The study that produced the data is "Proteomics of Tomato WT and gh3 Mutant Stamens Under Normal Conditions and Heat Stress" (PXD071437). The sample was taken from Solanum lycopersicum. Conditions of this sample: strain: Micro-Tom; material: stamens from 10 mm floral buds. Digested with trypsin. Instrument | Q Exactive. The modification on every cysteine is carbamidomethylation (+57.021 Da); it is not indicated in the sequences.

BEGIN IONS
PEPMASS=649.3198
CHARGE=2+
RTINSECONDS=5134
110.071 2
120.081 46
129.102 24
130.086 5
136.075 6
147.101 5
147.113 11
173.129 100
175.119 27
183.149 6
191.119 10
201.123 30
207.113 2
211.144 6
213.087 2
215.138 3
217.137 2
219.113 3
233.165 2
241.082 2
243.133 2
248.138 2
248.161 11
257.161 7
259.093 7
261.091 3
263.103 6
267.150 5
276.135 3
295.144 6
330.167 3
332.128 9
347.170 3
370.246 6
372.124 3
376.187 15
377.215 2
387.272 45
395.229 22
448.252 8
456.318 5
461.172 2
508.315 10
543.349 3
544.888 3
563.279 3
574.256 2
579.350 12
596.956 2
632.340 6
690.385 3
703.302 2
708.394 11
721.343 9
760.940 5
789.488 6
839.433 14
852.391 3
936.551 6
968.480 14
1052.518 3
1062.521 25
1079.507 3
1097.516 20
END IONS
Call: SLEEMEALFTK
Certainty: secure
Modifications: none
Chemical formula: C57H92N12O20S
Precursor error: -1.6 ppm
Explained intensity: 58%
Cleavages seen: 9 of 10
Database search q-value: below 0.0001
Peak assignments:
F immonium 120.081
y1-H2O 129.102
y1-NH3 130.086
y1 147.113
a2 173.129
b2 201.123
int. LE-CO 215.138
int. EE-H2O 241.082
int. LE 243.133
y2 248.161
int. EE 259.093
int. EM 261.091
b3 330.167
int. MEA 332.128
y3-H2O 377.215
y3 395.229
int. EMEA 461.172
y4 508.315
y5 579.350
y6-H2O 690.385
y6 708.394
y7 839.433
y8 968.480
y9-H2O 1079.507
y9 1097.516